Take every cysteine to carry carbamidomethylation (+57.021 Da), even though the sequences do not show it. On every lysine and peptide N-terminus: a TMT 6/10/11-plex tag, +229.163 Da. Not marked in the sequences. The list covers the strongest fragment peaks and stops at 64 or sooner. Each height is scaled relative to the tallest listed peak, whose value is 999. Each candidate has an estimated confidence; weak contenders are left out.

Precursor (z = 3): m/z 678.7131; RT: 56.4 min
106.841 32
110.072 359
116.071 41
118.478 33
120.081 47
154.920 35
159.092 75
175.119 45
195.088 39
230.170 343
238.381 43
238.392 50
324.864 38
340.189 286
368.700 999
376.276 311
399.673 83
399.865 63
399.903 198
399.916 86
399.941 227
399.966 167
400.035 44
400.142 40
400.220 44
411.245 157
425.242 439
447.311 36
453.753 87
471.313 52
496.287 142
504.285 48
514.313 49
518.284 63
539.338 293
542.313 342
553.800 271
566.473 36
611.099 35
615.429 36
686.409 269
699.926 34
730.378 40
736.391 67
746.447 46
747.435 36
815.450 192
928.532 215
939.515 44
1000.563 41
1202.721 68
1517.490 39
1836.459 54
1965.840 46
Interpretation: SPQHGLWALEFYK
Match probability: 99%
Formula: C92[13C]8H146N20[15N]2O23
Monoisotopic mass: 2033.1140 Da
Error: +1.7 ppm
Intensity explained: 67%
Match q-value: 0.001
Neutral mass: 2033.117 Da
Ion assignments:
y1: 376.276
y2: 539.338
y3: 686.409
y4: 815.450
y5: 928.532
b3: 542.313
b4^2+: 340.189
b5: 736.391
b5^2+: 368.700
b6^2+: 425.242
b7^2+: 518.284
b8^2+: 553.800
a3: 514.313
HG internal: 195.088
imm(H): 110.072
imm(F): 120.081
imm(W): 159.092
cleaved tag: 230.170

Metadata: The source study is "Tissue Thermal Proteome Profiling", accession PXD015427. Species sampled: Rattus norvegicus. The peptides result from digestion with trypsin. Precursors were fragmented using HCD; instrument: Q Exactive.